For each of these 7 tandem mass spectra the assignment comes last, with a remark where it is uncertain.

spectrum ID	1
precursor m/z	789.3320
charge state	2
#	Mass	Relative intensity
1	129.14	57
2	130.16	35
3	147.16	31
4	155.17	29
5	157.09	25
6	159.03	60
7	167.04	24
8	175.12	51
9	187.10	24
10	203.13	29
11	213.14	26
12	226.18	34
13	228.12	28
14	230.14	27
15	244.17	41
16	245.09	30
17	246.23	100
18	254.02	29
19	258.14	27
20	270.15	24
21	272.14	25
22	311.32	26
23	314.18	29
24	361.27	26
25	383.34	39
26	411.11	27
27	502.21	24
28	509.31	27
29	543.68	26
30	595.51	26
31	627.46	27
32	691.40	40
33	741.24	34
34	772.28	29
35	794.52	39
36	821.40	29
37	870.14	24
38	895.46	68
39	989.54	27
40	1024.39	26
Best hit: unknown

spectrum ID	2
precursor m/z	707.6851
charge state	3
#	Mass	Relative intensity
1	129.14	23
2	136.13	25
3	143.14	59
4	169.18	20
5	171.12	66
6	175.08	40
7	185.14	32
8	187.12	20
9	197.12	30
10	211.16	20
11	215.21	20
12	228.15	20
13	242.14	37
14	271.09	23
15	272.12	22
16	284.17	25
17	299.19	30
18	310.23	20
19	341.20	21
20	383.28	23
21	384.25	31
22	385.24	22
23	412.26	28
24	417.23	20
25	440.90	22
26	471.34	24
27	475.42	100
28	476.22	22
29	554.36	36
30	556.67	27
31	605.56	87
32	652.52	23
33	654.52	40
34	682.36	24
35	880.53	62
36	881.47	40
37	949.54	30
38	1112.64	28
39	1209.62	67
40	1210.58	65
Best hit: GLLGALTSTPYS[Phospho]PTQHLER
Reliability: 99%
Mass error: +1.5 ppm
Fragment matches:
175.08 → y(1)
417.23 → y(3)
554.36 → y(4)
682.36 → y(5)
880.53 → y(7)
440.90 → y(7)^2
654.52 → y(10)^2
171.12 → b(2)
284.17 → b(3)
341.20 → b(4)
412.26 → b(5)
949.54 → y(8)-H3PO4
475.42 → y(8)-H3PO4^2
1112.64 → y(9)-H3PO4
1209.62 → y(10)-H3PO4
143.14 → a(2)
384.25 → a(5)
605.56 → y(9)^2 or y(10)-H3PO4^2
136.13 → Y immonium
881.47 → y(7) isotope

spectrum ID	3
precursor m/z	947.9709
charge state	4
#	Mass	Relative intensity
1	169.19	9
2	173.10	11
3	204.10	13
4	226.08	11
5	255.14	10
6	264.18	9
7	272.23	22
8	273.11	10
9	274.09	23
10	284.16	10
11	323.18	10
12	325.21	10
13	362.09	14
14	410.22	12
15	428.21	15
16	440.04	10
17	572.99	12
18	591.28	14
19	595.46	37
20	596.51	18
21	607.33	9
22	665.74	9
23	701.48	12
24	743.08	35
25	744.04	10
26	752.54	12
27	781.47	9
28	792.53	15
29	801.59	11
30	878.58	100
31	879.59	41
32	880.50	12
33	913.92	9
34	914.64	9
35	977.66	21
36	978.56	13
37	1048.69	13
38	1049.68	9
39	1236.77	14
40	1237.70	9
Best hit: no reliable match

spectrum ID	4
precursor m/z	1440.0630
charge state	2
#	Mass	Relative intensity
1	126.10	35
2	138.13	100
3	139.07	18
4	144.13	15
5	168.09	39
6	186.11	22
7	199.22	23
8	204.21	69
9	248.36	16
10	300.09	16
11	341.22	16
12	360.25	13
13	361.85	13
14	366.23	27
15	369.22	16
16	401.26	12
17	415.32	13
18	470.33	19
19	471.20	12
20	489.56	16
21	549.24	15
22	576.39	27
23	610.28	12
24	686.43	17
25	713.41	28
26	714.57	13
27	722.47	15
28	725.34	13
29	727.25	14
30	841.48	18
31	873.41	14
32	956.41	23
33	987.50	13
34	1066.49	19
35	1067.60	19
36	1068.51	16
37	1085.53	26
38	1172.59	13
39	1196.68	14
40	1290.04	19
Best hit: unknown

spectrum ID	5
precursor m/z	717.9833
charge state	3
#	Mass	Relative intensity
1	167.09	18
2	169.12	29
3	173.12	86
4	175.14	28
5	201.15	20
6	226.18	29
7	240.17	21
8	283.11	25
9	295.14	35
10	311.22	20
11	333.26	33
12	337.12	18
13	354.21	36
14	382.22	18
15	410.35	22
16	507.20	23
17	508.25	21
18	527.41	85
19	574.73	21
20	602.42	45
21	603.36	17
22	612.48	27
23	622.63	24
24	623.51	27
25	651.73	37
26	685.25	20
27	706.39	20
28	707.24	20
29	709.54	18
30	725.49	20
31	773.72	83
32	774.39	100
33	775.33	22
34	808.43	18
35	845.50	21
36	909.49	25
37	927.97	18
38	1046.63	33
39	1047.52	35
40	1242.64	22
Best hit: none found

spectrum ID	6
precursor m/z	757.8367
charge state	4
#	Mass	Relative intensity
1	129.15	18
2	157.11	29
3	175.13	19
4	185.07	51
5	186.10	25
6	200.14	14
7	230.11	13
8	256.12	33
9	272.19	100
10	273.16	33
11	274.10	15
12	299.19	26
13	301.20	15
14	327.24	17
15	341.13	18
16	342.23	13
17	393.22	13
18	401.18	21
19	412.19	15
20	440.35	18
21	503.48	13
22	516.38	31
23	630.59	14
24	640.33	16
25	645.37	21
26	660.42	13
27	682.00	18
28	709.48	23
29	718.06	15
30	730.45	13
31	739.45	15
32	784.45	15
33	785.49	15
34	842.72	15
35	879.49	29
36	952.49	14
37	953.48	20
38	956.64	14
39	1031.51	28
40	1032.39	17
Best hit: none found

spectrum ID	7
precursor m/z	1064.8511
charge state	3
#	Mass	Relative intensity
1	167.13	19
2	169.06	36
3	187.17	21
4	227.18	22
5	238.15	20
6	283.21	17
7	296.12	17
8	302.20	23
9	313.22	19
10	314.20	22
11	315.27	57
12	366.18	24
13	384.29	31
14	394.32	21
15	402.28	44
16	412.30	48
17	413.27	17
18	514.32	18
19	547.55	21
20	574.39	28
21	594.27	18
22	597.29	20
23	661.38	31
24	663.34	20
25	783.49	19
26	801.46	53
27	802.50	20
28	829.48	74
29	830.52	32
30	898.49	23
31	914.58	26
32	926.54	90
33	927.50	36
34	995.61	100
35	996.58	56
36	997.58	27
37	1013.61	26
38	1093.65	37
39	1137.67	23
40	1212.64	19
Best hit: not identified

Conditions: The sample derives from Mus musculus. Tandem mass spectra were obtained on Orbitrap Fusion Lumos. Fragments were measured at unit resolution, so match them within 0.5 m/z.